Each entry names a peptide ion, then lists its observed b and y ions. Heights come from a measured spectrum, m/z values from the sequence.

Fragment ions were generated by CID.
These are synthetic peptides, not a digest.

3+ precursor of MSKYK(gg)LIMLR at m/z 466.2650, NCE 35
175.119 / 2 "y1"
219.080 / 3 "b2"
266.667 / 3 "y4^2"
288.203 / 6 "y2"
323.209 / 3 "y5^2"
347.175 / 4 "b3"
376.692 / 20 "b5^2"
419.243 / 45 "y3"
433.234 / 24 "b6^2"
444.278 / 11 "y6^2"
489.776 / 17 "b7^2"
510.238 / 1 "b4"
525.810 / 6 "y7^2"
532.328 / 30 "y4"
555.296 / 3 "b8^2"
589.858 / 32 "y8^2"
611.838 / 1 "b9^2"
633.374 / 100 "y9^2"
645.412 / 18 "y5"
752.376 / 4 "b5"
865.460 / 2 "b6"

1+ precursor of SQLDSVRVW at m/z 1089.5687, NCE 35
444.209 / 2 "b4"
460.267 / 6 "y3"
531.241 / 2 "b5"
559.335 / 4 "y4"
630.309 / 3 "b6"
646.367 / 100 "y5"
761.394 / 6 "y6"
786.410 / 50 "b7"
874.478 / 3 "y7"
885.479 / 20 "b8"

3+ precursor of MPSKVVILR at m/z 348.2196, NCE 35
288.203 / 1 "y2"
321.686 / 2 "b6^2"
401.287 / 3 "y3"
407.779 / 3 "y7^2"
456.305 / 100 "y8^2"

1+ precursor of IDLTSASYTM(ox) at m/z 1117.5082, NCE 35
342.202 / 2 "b3"
430.164 / 15 "y3"
443.250 / 6 "b4"
517.196 / 49 "y4"
530.282 / 2 "b5"
588.233 / 33 "y5"
601.319 / 26 "b6"
675.265 / 100 "y6"
688.351 / 20 "b7"
776.313 / 33 "y7"
851.415 / 73 "b8"
889.397 / 31 "y8"
952.462 / 52 "b9"
1004.424 / 3 "y9"

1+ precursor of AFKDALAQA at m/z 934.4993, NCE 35
347.208 / 2 "b3"
462.235 / 8 "b4"
473.272 / 3 "y5"
533.272 / 12 "b5"
588.299 / 2 "y6"
646.356 / 54 "b6"
716.394 / 14 "y7"
717.393 / 86 "b7"
845.452 / 100 "b8"
863.462 / 4 "y8"

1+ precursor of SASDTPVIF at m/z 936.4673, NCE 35
279.170 / 2 "y2"
462.183 / 4 "b5"
475.292 / 37 "y4"
576.339 / 3 "y5"
658.304 / 17 "b7"
771.388 / 100 "b8"
778.398 / 3 "y7"

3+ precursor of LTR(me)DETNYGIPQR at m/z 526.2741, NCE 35
175.119 / 1 "y1"
200.619 / 9 "y3^2"
250.645 / 2 "b4^2"
303.178 / 2 "y2"
365.690 / 2 "b6^2"
367.203 / 8 "y6^2"
385.256 / 1 "b3"
400.230 / 100 "y3"
422.712 / 8 "b7^2"
424.225 / 7 "y7^2"
474.749 / 3 "y8^2"
500.283 / 10 "b4"
504.243 / 37 "b8^2"
513.314 / 13 "y4"
532.754 / 8 "b9^2"
539.270 / 3 "y9^2"
570.336 / 47 "y5"
589.296 / 53 "b10^2"
629.325 / 2 "b5"
637.822 / 2 "b11^2"
681.842 / 3 "y11^2"
701.852 / 3 "b12^2"
730.373 / 4 "b6"
732.365 / 2 "y12^2"
733.399 / 10 "y6"
844.416 / 6 "b7"
847.442 / 2 "y7"
1064.501 / 7 "b9"
1177.585 / 4 "b10"

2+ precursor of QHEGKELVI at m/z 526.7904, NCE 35
231.170 / 9 "y2"
266.125 / 6 "b2"
395.167 / 9 "b3"
411.709 / 6 "b7^2"
452.189 / 38 "b4"
461.243 / 100 "b8^2"
462.761 / 6 "y8^2"
658.413 / 12 "y6"
787.456 / 15 "y7"
822.410 / 3 "b7"
921.479 / 6 "b8"

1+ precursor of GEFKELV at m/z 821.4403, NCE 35
334.140 / 4 "b3"
462.235 / 10 "b4"
488.308 / 5 "y4"
591.277 / 39 "b5"
635.376 / 21 "y5"
704.361 / 100 "b6"

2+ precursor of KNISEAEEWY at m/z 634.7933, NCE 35
182.081 / 6 "y1"
243.145 / 2 "b2"
356.229 / 8 "b3"
368.160 / 18 "y2"
443.261 / 5 "b4"
451.217 / 2 "b8^2"
497.203 / 8 "y3"
544.256 / 100 "b9^2"
572.304 / 16 "b5"
626.246 / 26 "y4"
643.341 / 10 "b6"
697.283 / 10 "y5"
772.384 / 26 "b7"
826.325 / 7 "y6"
901.426 / 66 "b8"
913.357 / 12 "y7"
1026.442 / 2 "y8"
1087.505 / 66 "b9"
1140.484 / 2 "y9"

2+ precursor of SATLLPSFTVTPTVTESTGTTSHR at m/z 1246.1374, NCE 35
486.292 / 7 "b5"
500.258 / 2 "y4"
583.345 / 2 "b6"
658.327 / 4 "y6"
670.377 / 2 "b7"
737.860 / 2 "y14^2"
759.374 / 4 "y7"
817.445 / 3 "b8"
846.406 / 13 "y8"
911.453 / 2 "y17^2"
975.449 / 8 "y9"
1003.495 / 100 "y19^2"
1017.562 / 2 "b10"
1060.037 / 8 "y20^2"
1076.497 / 27 "y10"
1116.579 / 4 "y21^2"
1118.609 / 10 "b11"
1167.103 / 7 "y22^2"
1175.565 / 5 "y11"
1202.621 / 1 "y23^2"
1215.662 / 7 "b12"
1276.613 / 5 "y12"
1373.666 / 97 "y13"
1415.778 / 2 "b14"
1474.713 / 73 "y14"
1516.826 / 1 "b15"
1573.782 / 18 "y15"
1674.829 / 29 "y16"
1821.898 / 5 "y17"
1908.930 / 3 "y18"